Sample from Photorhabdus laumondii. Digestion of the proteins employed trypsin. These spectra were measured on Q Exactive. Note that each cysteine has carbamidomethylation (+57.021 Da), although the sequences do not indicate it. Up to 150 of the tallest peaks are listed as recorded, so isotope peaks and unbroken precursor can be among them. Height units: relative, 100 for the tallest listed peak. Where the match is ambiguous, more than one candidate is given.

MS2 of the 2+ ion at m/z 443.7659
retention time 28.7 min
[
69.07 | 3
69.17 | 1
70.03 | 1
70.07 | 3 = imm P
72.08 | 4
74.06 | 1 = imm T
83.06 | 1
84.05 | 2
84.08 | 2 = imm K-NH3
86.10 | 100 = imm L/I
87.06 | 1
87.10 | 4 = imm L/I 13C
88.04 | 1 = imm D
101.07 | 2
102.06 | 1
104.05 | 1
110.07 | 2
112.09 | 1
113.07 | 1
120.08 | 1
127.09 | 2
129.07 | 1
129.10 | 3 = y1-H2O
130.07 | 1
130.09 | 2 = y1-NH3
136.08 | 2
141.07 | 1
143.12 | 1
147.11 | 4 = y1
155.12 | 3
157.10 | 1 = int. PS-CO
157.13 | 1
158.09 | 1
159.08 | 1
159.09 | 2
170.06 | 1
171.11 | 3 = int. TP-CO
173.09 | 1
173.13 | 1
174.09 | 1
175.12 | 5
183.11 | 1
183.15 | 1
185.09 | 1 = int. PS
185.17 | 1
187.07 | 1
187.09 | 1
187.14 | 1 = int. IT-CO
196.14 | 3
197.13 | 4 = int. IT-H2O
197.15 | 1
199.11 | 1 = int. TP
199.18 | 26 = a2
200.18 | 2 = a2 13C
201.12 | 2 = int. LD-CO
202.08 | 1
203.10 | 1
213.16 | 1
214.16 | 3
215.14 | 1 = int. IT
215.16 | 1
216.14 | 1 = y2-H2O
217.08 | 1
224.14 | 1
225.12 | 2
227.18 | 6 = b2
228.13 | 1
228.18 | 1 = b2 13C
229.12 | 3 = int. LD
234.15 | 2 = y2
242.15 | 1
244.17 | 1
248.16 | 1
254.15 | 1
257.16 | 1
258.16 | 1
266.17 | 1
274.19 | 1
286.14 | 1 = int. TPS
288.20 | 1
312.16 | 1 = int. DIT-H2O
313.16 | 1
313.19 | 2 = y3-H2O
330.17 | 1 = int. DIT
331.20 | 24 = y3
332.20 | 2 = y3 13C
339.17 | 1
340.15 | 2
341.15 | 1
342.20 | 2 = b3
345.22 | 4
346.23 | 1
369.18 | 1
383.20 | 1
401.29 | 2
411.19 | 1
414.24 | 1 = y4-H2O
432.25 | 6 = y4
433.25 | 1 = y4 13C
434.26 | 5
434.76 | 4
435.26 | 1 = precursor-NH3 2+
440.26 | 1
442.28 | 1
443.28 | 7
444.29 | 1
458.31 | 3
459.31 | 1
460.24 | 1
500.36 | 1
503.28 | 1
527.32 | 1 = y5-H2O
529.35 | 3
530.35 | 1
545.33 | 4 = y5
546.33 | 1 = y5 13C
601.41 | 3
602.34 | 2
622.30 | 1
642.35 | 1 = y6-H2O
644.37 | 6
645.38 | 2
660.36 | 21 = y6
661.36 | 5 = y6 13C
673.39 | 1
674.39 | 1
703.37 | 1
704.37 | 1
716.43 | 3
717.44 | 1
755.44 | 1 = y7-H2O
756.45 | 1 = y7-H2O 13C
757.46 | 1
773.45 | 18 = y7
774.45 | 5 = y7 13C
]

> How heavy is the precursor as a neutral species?
The expression (m/z − 1.00728) × 2 evaluates to 885.517 Da.

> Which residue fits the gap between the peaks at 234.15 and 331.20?
The gap equals 97.05 and corresponds to proline (P), which has a residue mass of 97.05.

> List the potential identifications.
ILDITPSK (prob. 99%)

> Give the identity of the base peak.
The ion at m/z 86.10 is imm L/I, corresponding to the immonium ion of leucine or isoleucine.

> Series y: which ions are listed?
y1, y2, y3, y4, y5, y6 and y7.

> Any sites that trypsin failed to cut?
None present.

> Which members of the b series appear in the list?
b2 and b3.